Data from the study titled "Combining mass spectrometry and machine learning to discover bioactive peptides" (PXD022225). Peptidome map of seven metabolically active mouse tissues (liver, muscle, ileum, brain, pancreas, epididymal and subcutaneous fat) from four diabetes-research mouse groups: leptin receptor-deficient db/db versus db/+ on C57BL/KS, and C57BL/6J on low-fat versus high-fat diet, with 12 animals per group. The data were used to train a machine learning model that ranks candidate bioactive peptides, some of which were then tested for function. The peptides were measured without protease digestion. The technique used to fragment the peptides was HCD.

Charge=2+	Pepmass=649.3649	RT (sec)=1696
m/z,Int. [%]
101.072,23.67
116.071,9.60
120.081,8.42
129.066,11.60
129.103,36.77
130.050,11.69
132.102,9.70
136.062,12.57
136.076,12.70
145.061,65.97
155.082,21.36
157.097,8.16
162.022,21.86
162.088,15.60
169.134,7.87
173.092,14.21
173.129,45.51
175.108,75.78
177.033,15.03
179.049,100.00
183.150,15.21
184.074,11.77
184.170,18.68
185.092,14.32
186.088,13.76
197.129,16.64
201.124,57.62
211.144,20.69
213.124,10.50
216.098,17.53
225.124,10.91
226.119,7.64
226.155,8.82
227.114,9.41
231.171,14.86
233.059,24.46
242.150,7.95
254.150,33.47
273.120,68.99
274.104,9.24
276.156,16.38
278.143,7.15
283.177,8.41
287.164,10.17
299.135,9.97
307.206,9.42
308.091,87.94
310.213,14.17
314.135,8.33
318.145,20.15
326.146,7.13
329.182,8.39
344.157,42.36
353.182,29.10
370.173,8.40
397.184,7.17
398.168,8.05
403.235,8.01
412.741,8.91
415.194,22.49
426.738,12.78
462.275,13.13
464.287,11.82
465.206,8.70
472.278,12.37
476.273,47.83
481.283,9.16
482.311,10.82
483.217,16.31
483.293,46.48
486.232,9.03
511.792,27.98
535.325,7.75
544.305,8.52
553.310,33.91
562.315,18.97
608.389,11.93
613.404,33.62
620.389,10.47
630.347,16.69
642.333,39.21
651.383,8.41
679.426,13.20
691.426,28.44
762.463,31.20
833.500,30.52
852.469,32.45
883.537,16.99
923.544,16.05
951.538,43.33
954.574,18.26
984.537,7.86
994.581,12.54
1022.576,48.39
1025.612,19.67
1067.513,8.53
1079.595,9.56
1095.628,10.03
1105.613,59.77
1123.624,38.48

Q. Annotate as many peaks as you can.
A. 175.108 y(2), 276.156 y(3), 883.537 y(9), 954.574 y(10), 1025.612 y(11), 145.061 b(2), 273.120 b(3), 344.157 b(4), 415.194 b(5), 486.232 b(6), 642.333 b(7), 852.469 b(9), 426.738 b(9)++, 951.538 b(10), 476.273 b(10)++, 1022.576 b(11), 511.792 b(11)++, 1123.624 b(12), 562.315 b(12)++, 157.097 y(2)-H2O, 329.182 y(4)-H2O, 326.146 b(4)-H2O, 397.184 b(5)-H2O, 398.168 b(5)-NH3, 1105.613 b(12)-H2O, 553.310 b(12)-H2O++, 923.544 a(10), 994.581 a(11), 1095.628 a(12), 310.213 int PLV, 101.072 imm Q

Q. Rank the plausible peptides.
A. SGQAAARPLVATVG, 99%

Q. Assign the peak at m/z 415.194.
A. m/z 415.194 = b(5); the first 5 residues (SGQAA), charge 1+.

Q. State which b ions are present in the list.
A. b2, b3, b4, b5, b6, b7, b9, b10, b11 and b12.

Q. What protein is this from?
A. Cytochrome b-c1 complex subunit Rieske, mitochondrial (Uqcrfs1, Q9CR68), residues 56 to 69.

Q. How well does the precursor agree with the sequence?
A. Using the theoretical m/z of 649.3648, one obtains an error of +0.2 ppm.